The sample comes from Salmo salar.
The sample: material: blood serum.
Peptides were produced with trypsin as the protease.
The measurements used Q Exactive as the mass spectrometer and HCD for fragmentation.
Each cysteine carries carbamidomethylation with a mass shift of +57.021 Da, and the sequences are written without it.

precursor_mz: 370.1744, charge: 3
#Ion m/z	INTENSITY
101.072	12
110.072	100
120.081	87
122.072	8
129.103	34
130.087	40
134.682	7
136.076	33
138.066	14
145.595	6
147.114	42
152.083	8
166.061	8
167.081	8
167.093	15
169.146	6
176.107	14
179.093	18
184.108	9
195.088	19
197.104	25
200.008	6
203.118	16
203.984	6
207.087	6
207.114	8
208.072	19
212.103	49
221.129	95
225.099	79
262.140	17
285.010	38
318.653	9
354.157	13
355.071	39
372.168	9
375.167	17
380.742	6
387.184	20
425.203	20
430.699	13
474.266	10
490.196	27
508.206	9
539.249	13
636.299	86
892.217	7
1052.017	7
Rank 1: TFSHPNYDK (very strong, 99%)
Modified residues: none
Chemical formula: C50H69N13O16
Theoretical neutral mass: 1107.4985 Da
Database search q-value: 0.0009
Protein's organism: Salmo salar
Stretches of unproven order: T1-F2
Interpreted peaks:
110.072 → Imm-H
221.129 → a2
120.081 → Imm-F
636.299 → y5
225.099 → internal SH
212.103 → internal PN
147.114 → y1
130.087 → y1-NH3
129.103 → y1-H2O
136.076 → Imm-Y
490.196 → internal PNYD
197.104 → internal SH-CO
425.203 → y3
387.184 → y6(2+)
262.140 → y2
375.167 → internal PNY
430.699 → y7(2+)
539.249 → y4
354.157 → internal FSH-H2O
318.653 → y5(2+)
372.168 → internal FSH
184.108 → internal PN-CO
207.087 → internal SH-H2O